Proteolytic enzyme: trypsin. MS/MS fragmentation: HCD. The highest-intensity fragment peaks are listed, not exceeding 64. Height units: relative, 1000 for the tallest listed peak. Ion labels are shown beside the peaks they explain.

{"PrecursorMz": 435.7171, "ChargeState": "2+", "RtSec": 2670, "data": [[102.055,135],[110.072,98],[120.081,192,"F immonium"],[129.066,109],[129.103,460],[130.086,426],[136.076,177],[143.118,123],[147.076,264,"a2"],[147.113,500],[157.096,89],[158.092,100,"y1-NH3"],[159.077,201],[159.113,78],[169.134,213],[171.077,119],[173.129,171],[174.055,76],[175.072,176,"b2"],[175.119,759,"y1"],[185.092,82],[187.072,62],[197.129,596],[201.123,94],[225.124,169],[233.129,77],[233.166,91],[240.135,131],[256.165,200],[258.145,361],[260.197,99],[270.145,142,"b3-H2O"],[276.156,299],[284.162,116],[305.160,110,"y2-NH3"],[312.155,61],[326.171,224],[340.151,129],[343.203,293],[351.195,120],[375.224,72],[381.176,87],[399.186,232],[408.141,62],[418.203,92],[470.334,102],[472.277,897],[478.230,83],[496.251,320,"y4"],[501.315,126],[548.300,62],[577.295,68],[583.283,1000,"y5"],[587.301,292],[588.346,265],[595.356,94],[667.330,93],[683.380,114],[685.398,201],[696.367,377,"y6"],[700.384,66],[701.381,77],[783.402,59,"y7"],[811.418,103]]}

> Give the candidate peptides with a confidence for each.
SSLSSSFR
Reliability: 0.99